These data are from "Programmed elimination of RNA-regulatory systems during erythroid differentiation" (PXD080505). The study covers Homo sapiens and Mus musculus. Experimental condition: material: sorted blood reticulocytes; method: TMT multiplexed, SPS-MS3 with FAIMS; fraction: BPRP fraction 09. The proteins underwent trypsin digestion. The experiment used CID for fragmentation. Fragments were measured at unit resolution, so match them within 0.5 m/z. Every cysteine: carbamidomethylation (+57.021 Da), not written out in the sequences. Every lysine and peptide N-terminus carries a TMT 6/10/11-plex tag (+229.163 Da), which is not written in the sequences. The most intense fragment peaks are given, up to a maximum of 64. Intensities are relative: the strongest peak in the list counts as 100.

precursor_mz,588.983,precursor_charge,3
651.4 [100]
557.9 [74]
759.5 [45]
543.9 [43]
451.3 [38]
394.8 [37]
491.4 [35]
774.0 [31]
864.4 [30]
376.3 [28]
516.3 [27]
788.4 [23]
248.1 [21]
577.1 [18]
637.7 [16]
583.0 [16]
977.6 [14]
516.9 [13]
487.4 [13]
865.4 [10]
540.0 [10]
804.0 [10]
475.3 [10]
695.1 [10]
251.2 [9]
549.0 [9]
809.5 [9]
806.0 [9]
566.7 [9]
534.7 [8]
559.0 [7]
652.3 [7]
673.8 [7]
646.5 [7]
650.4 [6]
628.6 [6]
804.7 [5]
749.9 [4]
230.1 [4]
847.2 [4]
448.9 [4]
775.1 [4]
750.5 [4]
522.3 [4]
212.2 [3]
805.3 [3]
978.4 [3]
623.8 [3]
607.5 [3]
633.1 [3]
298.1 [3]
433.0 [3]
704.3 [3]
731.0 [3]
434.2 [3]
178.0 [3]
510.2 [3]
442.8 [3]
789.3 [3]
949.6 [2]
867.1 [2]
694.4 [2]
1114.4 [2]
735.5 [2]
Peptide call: FASLSELHCDK
Est. probability: 0.99
Theoretical neutral mass: 1763.9282 Da
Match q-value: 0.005
Precursor neutral mass: 1763.927 Da
Termini: one end was not made by the enzyme
Assignments: 376.3 -> y1, 491.4 -> y2, 651.4 -> y3, 788.4 -> y4, 394.8 -> y4(2+), 451.3 -> y5(2+), 695.1 -> y10(2+), 735.5 -> b5, 864.4 -> b6, 433.0 -> b6(2+), 977.6 -> b7, 557.9 -> b8(2+), 637.7 -> b9(2+), 650.4 -> y9-18(2+), 549.0 -> b8-18(2+), 583.0 -> parent-18(3+), 652.3 -> y3 iso1, 789.3 -> y4 iso1, 865.4 -> b6 iso1, 978.4 -> b7 iso1